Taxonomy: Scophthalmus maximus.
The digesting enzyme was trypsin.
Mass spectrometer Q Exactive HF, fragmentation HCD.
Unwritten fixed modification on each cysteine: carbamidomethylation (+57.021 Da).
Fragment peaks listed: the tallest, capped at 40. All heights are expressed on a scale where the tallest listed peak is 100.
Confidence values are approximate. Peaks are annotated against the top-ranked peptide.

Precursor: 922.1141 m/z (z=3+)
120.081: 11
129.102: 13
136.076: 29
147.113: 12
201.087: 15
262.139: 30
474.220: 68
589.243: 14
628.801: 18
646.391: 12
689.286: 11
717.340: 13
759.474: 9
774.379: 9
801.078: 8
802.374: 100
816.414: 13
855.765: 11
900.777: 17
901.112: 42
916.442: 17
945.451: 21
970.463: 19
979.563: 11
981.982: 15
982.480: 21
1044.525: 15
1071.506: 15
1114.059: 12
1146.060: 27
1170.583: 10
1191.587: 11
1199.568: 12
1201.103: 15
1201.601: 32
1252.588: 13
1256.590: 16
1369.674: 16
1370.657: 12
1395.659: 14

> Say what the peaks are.
F immonium 120.081
y1-H2O 129.102
Y immonium 136.076
y1 147.113
y2 262.139
y4 474.220
y5 589.243
b11²⁺ 628.801
b5 689.286
y6 717.340
y14-H2O²⁺ 774.379
b6 802.374
y7 816.414
prec-CH4SO³⁺ 900.777
prec-CH4SO³⁺ isotope 901.112
prec-NH3³⁺ 916.442
y8 945.451
b8 970.463
y18²⁺ 981.982
y18²⁺ isotope 982.480
y9 1044.525
b9 1071.506
b20²⁺ 1146.060
y10 1191.587
b10 1199.568
b11 1256.590
b12 1369.674

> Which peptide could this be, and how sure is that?
  (pyro)-QREEYLPATQGLGM(ox)FVEVKDPDDK | secure